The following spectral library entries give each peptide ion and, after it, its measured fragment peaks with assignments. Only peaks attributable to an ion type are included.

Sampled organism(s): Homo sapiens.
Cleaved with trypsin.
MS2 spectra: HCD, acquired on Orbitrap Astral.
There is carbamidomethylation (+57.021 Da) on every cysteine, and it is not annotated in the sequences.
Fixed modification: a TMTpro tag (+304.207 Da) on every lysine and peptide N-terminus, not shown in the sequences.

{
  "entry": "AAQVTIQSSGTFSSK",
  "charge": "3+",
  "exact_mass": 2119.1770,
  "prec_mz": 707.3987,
  "msms": [[120.081, 48.6, "immonium F"], [305.212, 20.8, "tag ion"], [376.250, 31.5, "b1"], [447.289, 22.8, "b2"], [451.319, 88.5, "y1"], [538.347, 60.4, "y2"], [552.807, 23.8, "y8^2"], [575.348, 100.0, "b3"], [625.384, 58.8, "y3"], [657.384, 17.2, "b4-NH3"], [674.416, 77.3, "b4"], [757.454, 42.8, "b5-H2O"], [772.447, 40.9, "y4"], [773.415, 23.5, "y12^2"], [775.463, 46.9, "b5"], [888.540, 27.5, "b6"], [930.515, 21.0, "y6"]]
}
Chance of being right: 99%

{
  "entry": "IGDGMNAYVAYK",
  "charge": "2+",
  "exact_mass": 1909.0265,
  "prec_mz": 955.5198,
  "msms": [[303.112, 22.4, "GMN internal"], [305.213, 94.8, "tag ion"], [390.301, 60.8, "a1"], [418.297, 100.0, "b1"], [451.319, 32.5, "y1"], [590.347, 32.1, "b3"], [596.369, 16.2, "y2-H2O"], [614.381, 23.9, "y2"], [629.351, 10.5, "b4-H2O"], [685.420, 35.9, "y3"], [892.454, 9.6, "b6"], [947.543, 10.6, "y5"], [1208.594, 17.7, "b9-NH3"]]
}
Chance of being right: 99%

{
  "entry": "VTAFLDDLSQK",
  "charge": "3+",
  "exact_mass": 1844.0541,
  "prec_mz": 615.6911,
  "msms": [[120.081, 78.1, "immonium F"], [226.162, 33.8, "y1^2"], [344.146, 34.7, "LDD internal"], [404.284, 34.2, "b1"], [451.317, 68.3, "y1"], [487.323, 13.7, "b2-H2O"], [505.336, 53.5, "b2"], [562.355, 24.7, "y2-NH3"], [576.368, 100.0, "b3"], [579.375, 64.8, "y2"], [666.408, 78.2, "y3"], [723.438, 93.0, "b4"], [1066.565, 69.3, "b7"]]
}
Chance of being right: 99%